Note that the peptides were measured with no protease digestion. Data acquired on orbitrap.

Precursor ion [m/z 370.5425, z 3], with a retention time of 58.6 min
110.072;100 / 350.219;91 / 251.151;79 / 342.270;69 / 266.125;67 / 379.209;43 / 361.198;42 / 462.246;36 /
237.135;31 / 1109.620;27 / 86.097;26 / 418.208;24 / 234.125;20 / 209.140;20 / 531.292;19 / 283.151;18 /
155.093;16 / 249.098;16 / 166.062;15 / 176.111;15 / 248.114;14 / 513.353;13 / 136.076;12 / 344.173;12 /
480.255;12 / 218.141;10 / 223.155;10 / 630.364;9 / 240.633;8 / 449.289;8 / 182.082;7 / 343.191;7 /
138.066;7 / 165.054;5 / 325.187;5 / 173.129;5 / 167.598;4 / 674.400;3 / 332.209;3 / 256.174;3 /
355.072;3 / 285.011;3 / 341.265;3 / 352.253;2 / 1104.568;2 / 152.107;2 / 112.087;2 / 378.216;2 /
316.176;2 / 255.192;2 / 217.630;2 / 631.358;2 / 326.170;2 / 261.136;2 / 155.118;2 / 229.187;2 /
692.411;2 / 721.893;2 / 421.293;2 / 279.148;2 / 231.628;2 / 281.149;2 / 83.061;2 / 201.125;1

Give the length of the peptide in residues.
9 residues in total.

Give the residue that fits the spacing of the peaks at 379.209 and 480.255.
The spacing of 101.046 matches threonine (T), whose residue mass is 101.048.

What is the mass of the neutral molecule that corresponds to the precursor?
A neutral mass of 1108.606 Da follows from (m/z − 1.00728) × 3.

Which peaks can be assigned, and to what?
y1 +Y = 182.082, y2 +V = 281.149, y3 +H = 418.208, y4 +L = 531.292, y5 +V = 630.364, b2 +HQ = 266.125, b3 +I = 379.209, b4 +T = 480.255, b4++ = 240.633, b6 +VL = 692.411, b2-H2O = 248.114, b2-NH3 = 249.098, b3-H2O = 361.198, b4-H2O = 462.246, b4-H2O++ = 231.628, b6-H2O = 674.400, TV-CO internal = 173.129, TV internal = 201.125, HV-CO internal = 209.140, LH-CO internal = 223.155, HV internal = 237.135, LH internal = 251.151, VLH internal = 350.219, VLHV internal = 449.289, immonium L/I = 86.097, immonium H = 110.072, immonium Y = 136.076

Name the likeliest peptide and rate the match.
HQITVLHVY
Confidence in the match: 99%